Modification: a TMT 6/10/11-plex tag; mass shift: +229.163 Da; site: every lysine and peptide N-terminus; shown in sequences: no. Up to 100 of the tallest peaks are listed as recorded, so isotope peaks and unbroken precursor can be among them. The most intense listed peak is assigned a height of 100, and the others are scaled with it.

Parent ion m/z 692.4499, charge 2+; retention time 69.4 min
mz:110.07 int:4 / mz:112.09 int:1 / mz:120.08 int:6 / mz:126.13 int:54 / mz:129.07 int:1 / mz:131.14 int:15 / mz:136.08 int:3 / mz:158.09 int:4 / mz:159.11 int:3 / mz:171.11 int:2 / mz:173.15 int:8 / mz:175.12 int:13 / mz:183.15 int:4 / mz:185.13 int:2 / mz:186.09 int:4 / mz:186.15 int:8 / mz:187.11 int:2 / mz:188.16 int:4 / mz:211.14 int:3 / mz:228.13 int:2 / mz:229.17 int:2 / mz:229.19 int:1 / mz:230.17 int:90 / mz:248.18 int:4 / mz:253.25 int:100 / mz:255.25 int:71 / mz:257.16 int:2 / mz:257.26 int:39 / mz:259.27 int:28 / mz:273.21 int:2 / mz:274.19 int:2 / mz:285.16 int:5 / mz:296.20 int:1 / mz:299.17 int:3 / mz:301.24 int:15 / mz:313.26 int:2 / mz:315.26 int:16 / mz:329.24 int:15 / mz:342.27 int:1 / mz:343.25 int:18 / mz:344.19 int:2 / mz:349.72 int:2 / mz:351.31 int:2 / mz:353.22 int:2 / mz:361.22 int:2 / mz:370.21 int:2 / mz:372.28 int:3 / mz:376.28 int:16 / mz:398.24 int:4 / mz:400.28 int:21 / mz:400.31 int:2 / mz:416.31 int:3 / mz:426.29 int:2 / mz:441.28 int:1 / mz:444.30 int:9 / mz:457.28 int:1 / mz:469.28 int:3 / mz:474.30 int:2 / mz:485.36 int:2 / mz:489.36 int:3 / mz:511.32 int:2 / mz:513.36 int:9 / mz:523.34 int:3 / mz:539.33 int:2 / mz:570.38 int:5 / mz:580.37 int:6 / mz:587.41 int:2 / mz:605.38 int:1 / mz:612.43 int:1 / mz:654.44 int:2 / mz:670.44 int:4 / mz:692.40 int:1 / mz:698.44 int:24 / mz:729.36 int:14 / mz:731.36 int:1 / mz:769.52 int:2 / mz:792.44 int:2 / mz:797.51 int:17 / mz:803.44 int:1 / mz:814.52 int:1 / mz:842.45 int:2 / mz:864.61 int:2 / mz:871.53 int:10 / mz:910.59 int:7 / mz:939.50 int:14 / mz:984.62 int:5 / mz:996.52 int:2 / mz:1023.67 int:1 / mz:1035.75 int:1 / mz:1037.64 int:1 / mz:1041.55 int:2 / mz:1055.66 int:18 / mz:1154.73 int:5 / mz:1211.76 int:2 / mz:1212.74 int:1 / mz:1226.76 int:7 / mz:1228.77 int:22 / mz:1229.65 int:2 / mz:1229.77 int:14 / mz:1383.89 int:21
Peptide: VAIGQVLLSVR (near certain)
Modifications: only the fixed ones
Monoisotopic mass: 1382.8812 Da
Cleavages seen: 10 of 10
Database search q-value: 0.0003
Neutral mass: 1382.885 Da
Order not fixed by the main ion series: none
Marked peaks:
112.09,imm R-17
126.13,reporter
131.14,reporter
158.09,y1-17
175.12,y1
230.17,intact tag
257.16,y2-17
274.19,y2
285.16,GQV internal
299.17,IGQ internal
301.24,a1
329.24,b1
344.19,y3-17
361.22,y3
370.21,AIGQ internal
372.28,a2
398.24,IGQV internal
400.28,b2
457.28,y4-17
474.30,y4
485.36,a3
513.36,b3
570.38,b4
670.44,a5
698.44,b5
769.52,a6
797.51,b6
814.52,y7
871.53,y8
910.59,b7
984.62,y9
1023.67,b8
1037.64,y10-18
1055.66,y10
1383.89,parent

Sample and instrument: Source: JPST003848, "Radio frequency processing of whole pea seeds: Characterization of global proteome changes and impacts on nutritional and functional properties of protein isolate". organism=Lathyrus oleraceus subsp. oleraceus. Experimental condition: material: seed protein isolate. Proteolysis: trypsin. Mass spectrometer: Q Exactive.